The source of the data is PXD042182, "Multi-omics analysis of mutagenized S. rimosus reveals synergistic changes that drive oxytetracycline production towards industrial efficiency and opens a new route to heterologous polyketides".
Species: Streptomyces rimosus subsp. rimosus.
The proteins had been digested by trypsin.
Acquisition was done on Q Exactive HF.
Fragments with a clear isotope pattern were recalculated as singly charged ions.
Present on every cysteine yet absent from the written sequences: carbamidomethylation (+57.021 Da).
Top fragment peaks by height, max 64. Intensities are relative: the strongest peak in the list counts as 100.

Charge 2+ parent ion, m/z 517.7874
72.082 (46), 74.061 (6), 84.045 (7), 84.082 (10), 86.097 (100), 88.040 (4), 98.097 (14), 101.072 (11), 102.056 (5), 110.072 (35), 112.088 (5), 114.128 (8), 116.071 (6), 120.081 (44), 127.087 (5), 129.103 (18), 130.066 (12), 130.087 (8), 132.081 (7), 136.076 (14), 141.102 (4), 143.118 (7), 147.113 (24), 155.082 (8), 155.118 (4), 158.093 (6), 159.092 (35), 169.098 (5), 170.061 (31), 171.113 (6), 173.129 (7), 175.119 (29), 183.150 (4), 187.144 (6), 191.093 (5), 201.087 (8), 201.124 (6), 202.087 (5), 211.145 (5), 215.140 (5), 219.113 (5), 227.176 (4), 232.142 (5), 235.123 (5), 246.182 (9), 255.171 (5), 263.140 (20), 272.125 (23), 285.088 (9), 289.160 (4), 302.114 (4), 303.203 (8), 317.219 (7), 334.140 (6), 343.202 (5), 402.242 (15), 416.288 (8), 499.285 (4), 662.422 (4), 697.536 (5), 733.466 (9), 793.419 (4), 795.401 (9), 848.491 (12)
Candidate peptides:
1. WDAFVLGVK (prob. 99%)
PTMs: none; Chemical formula: C51H75N11O12; Error: +0.6 ppm; Share of listed intensity explained: 48%; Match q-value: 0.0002; Protein's organism: Streptomyces rimosus; Observed mass: 1033.560 Da; Order not shown by the fragments: F4-V5
Fragment ions: 72.082 [imm V] | 84.082 [imm K-NH3] | 86.097 [imm L/I] | 88.040 [imm D] | 120.081 [imm F] | 129.103 [y1-H2O+] | 130.087 [y1-NH3+] | 143.118 [internal LG-CO] | 147.113 [y1+] | 159.092 [imm W] | 171.113 [internal LG] | 219.113 [internal AF] | 246.182 [y2+] | 302.114 [b2+] | 303.203 [y3+] | 334.140 [internal DAF] | 416.288 [y4+] | 662.422 [y6+] | 733.466 [y7+] | 848.491 [y8+]